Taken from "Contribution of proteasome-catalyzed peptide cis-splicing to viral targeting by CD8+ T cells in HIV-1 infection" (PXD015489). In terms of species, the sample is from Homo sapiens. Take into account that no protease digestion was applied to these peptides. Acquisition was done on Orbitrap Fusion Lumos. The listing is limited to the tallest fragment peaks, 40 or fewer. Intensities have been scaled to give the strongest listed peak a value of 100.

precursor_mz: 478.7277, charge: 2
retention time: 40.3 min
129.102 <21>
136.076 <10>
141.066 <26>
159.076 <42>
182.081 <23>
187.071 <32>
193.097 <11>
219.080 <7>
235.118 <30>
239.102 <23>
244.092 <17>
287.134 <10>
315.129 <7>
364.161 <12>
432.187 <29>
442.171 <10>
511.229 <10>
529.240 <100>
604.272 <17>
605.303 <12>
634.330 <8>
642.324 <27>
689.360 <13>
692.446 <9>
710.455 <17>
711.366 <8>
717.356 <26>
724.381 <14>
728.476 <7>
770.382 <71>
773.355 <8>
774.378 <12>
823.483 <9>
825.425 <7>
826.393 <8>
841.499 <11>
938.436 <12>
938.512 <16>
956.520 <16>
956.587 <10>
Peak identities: y3 +HEF at 432.19, y4 +P at 529.24, y5 +L at 642.32, y7 +GA at 770.38, b2 +GE at 187.07, b3 +G at 244.09, b4 +A at 315.13, y4-H2O at 511.23, b8-H2O at 773.36, a2 at 159.08, a4 at 287.13, internal PH at 235.12, internal PHE at 364.16
Potential peptides:
  GEGALPHEF (99%)
Chemical formula: C43H61N11O14
Calculated mass: 955.4399 Da
Error: +0.9 ppm
Share of listed intensity explained: 52%
Source protein: UDP-GalNAc:beta-1,3-N-acetylgalactosaminyltransferase 2 (B3GALNT2, Q8NCR0)
Protein positions: 256-264
Precursor neutral mass: 955.441 Da
Likely also present: DMKVLHTI, charge 2, m/z 478.77; its peaks: y6 at 710.46, b6 at 724.38, b7 at 825.43, y7 at 841.50